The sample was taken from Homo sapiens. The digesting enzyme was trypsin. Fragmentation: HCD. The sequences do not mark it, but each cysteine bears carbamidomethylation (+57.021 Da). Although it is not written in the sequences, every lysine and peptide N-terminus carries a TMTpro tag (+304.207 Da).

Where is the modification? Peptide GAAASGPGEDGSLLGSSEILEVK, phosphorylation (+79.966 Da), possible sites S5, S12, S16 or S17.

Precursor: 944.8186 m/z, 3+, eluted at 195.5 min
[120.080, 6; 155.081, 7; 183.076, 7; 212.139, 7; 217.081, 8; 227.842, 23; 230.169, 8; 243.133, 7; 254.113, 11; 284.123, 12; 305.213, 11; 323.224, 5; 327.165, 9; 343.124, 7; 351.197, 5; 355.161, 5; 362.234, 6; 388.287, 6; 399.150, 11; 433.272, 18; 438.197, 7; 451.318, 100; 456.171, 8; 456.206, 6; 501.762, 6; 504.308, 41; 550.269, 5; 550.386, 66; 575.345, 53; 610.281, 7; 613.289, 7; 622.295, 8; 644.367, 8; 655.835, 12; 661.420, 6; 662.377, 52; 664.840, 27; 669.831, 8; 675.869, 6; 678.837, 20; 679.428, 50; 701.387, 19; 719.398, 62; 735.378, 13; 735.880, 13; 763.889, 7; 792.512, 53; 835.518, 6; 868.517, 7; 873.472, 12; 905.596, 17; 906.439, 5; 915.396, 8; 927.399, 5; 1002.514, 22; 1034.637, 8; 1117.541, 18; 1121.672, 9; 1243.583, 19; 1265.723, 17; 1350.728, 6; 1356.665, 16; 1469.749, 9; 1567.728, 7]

y9 at 1265.723 and b14 at 1567.728: consistent with S12, not with S16. The observation of y7 at 1121.672, y9 at 1265.723 and b14 at 1567.728 is consistent with S12 and inconsistent with S17. Take b5 at 662.377, b6 at 719.398 and b9 at 1002.514: this evidence fits S12 and not S5. Position of the modification: S12. Written out: GAAASGPGEDGS(+79.97)LLGSSEILEVK.

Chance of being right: 99%
Identified fragments:
155.081 → int(GP)
217.081 → int(SE)
243.133 → int(EI)
284.123 → int(PGE)
305.213 → cleaved tag
362.234 → b1
399.150 → int(PGED)
433.272 → b2
451.318 → y1
456.171 → int(PGEDG)
504.308 → b3
550.386 → y2
575.345 → b4
644.367 → b5-H2O
661.420 → y3-H2O
662.377 → b5
679.428 → y3
701.387 → b6-H2O
719.398 → b6
792.512 → y4
873.472 → b8
905.596 → y5
1002.514 → b9
1034.637 → y6
1117.541 → b10
1121.672 → y7
1243.583 → b12-H3PO4
1265.723 → y9
1356.665 → b13-H3PO4
1469.749 → b14-H3PO4
1567.728 → b14